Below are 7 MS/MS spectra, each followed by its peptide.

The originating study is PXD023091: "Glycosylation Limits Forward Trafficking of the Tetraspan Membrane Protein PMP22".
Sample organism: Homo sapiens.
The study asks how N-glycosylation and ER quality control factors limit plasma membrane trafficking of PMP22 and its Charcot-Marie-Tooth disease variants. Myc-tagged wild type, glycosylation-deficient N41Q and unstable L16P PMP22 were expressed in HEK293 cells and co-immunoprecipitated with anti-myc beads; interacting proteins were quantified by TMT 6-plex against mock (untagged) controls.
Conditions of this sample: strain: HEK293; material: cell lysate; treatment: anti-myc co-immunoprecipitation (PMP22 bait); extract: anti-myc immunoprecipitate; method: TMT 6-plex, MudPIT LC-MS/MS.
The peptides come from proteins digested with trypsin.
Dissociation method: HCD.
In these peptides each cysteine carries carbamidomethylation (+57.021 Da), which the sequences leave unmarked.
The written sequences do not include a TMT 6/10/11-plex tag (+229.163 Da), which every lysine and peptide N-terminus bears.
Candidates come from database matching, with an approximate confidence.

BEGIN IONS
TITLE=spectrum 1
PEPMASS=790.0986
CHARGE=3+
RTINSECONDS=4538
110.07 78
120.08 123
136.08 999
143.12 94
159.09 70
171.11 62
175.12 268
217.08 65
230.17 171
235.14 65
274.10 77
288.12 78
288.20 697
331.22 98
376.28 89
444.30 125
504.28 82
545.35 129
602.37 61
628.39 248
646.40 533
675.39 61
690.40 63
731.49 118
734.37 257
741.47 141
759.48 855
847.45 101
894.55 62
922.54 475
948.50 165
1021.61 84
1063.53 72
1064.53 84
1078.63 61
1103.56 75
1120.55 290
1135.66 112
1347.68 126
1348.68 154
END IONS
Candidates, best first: {"TITTLYVGGLGDTITETDLR": "firm"}
Error: +0.2 ppm | Matched intensity: 90% | Protein: Pre-mRNA-splicing factor RBM22 (RBM22, Q9NW64)
Fragment ions:
* 136.08 = immonium Y
* 143.12 = internal-GL-CO
* 171.11 = internal-GL
* 175.12 = y(1)
* 217.08 = internal-DT
* 230.17 = whole tag
* 274.10 = internal-GDT
* 288.20 = y(2)
* 331.22 = b(1)
* 444.30 = b(2)
* 504.28 = y(4)
* 545.35 = b(3)
* 628.39 = b(4)-H2O
* 646.40 = b(4)
* 731.49 = a(5)
* 734.37 = y(6)
* 741.47 = b(5)-H2O
* 759.48 = b(5)
* 847.45 = y(7)
* 894.55 = a(6)
* 922.54 = b(6)
* 948.50 = y(8)
* 1021.61 = b(7)
* 1063.53 = y(9)
* 1064.53 = y(9) iso1
* 1078.63 = b(8)
* 1120.55 = y(10)
* 1135.66 = b(9)
* 1347.68 = y(13)
* 1348.68 = y(13) iso1

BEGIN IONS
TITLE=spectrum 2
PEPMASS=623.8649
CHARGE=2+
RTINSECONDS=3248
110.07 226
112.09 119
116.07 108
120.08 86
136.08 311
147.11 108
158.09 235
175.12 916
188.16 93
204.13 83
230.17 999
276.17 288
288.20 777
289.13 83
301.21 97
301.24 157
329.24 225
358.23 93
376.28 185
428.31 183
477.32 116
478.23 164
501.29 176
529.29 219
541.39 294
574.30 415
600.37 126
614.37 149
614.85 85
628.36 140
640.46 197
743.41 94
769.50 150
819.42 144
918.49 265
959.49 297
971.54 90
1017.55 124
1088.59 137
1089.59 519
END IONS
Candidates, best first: {"VVLVESSER": "firm"}
Error: +1.7 ppm | Matched intensity: 45% | Protein: Protoporphyrinogen oxidase (PPOX, P50336)
Fragment ions:
* 112.09 = immonium R-NH3
* 158.09 = y(1)-NH3
* 175.12 = y(1)
* 230.17 = whole tag
* 301.24 = a(1)
* 329.24 = b(1)
* 428.31 = b(2)
* 478.23 = y(4)
* 541.39 = b(3)
* 614.85 = prec-H2O(2+)
* 640.46 = b(4)
* 769.50 = b(5)
* 819.42 = y(7)
* 918.49 = y(8)

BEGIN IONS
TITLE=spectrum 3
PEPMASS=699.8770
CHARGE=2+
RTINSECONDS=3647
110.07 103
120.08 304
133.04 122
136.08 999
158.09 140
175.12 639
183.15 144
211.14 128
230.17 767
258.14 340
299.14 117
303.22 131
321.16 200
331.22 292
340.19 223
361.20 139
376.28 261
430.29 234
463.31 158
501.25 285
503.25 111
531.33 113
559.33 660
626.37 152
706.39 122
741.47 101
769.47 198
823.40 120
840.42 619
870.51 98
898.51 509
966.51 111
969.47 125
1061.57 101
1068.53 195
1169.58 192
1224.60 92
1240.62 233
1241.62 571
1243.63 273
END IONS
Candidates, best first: {"TVEPLEYYR": "firm"}
Error: +0.1 ppm | Matched intensity: 68% | Protein: Exosome complex component RRP43 (EXOSC8, Q96B26)
Fragment ions:
* 136.08 = immonium Y
* 158.09 = y(1)-NH3
* 175.12 = y(1)
* 183.15 = internal-PL-CO
* 211.14 = internal-PL
* 230.17 = whole tag
* 303.22 = a(1)
* 321.16 = y(2)-NH3
* 331.22 = b(1)
* 340.19 = internal-EPL
* 430.29 = b(2)
* 501.25 = y(3)
* 503.25 = internal-PLEY
* 531.33 = a(3)
* 559.33 = b(3)
* 741.47 = a(5)
* 769.47 = b(5)
* 823.40 = y(6)-NH3
* 840.42 = y(6)
* 870.51 = a(6)
* 898.51 = b(6)
* 969.47 = y(7)
* 1061.57 = b(7)
* 1068.53 = y(8)

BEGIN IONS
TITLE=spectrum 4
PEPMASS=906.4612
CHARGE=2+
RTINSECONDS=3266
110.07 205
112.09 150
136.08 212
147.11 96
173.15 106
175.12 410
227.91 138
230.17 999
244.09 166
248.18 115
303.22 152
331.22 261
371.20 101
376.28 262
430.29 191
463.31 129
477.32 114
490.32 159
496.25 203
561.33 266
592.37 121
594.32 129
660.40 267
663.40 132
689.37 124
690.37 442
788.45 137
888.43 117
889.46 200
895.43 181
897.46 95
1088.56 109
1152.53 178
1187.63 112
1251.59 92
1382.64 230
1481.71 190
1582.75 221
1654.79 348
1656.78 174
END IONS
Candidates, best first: {"TVMVQEGNVESAYR": "firm"}
Error: -0.4 ppm | Matched intensity: 55% | Protein: Small ribosomal subunit protein bS21m (MRPS21, P82921)
Fragment ions:
* 112.09 = immonium R-NH3
* 136.08 = immonium Y
* 175.12 = y(1)
* 230.17 = whole tag
* 303.22 = a(1)
* 331.22 = b(1)
* 430.29 = b(2)
* 496.25 = y(4)
* 561.33 = b(3)
* 660.40 = b(4)
* 788.45 = b(5)
* 895.43 = y(8)
* 897.46 = prec-H2O(2+)
* 1088.56 = b(8)
* 1152.53 = y(10)
* 1187.63 = b(9)
* 1251.59 = y(11)
* 1382.64 = y(12)
* 1481.71 = y(13)

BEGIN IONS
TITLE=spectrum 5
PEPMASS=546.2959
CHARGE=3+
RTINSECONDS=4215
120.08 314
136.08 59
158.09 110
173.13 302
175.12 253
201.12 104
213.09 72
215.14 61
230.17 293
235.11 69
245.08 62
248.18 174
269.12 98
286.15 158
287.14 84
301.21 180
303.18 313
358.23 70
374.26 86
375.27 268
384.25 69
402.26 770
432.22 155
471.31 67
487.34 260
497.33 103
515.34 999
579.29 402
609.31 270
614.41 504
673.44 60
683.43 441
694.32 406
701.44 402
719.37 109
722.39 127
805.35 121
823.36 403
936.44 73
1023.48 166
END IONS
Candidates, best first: {"ATIVSLEDFEQR": "firm"}
Error: -0.7 ppm | Matched intensity: 87% | Protein: Nuclear distribution protein nudE-like 1 (NDEL1, Q9GZM8)
Fragment ions:
* 120.08 = immonium F
* 158.09 = y(1)-NH3
* 173.13 = internal-SL-CO
* 175.12 = y(1)
* 201.12 = internal-SL
* 215.14 = internal-TI
* 230.17 = whole tag
* 245.08 = internal-ED
* 286.15 = y(2)-NH3
* 301.21 = b(1)
* 303.18 = y(2)
* 374.26 = a(2)
* 384.25 = b(2)-H2O
* 402.26 = b(2)
* 432.22 = y(3)
* 487.34 = a(3)
* 497.33 = b(3)-H2O
* 515.34 = b(3)
* 579.29 = y(4)
* 609.31 = y(10)-H2O(2+)
* 614.41 = b(4)
* 673.44 = a(5)
* 683.43 = b(5)-H2O
* 694.32 = y(5)
* 701.44 = b(5)
* 805.35 = y(6)-H2O
* 823.36 = y(6)
* 936.44 = y(7)
* 1023.48 = y(8)

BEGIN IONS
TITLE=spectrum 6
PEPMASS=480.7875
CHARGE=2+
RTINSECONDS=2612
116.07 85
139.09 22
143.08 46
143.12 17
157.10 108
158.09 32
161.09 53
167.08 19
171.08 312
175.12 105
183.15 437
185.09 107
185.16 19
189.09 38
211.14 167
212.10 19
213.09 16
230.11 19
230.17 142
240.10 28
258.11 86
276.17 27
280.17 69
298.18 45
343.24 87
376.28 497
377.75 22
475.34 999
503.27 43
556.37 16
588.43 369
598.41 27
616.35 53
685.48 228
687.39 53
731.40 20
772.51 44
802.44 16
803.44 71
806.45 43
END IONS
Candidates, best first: {"SGELAVR": "good"}
Error: +0.2 ppm | Matched intensity: 9% | Protein: Very long-chain specific acyl-CoA dehydrogenase, mitochondrial (ACADVL, P49748)
Fragment ions:
* 158.09 = y(1)-NH3
* 175.12 = y(1)
* 230.17 = whole tag
* 503.27 = b(3)
* 616.35 = b(4)
* 687.39 = b(5)

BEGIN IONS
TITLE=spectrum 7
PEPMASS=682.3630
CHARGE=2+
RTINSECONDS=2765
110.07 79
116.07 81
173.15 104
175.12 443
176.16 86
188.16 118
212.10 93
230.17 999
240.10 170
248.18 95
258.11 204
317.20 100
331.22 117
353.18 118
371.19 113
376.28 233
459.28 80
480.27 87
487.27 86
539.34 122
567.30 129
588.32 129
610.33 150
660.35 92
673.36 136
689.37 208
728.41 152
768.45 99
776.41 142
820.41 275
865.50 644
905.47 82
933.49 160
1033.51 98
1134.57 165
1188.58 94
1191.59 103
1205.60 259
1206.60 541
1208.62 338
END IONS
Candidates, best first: {"TQETMLQQR": "good"}
Error: -1.0 ppm | Matched intensity: 37%
Fragment ions:
* 175.12 = y(1)
* 230.17 = whole tag
* 331.22 = b(1)
* 459.28 = b(2)
* 588.32 = b(3)
* 673.36 = prec-H2O(2+)
* 689.37 = b(4)
* 776.41 = y(6)
* 820.41 = b(5)
* 933.49 = b(6)
* 1033.51 = y(8)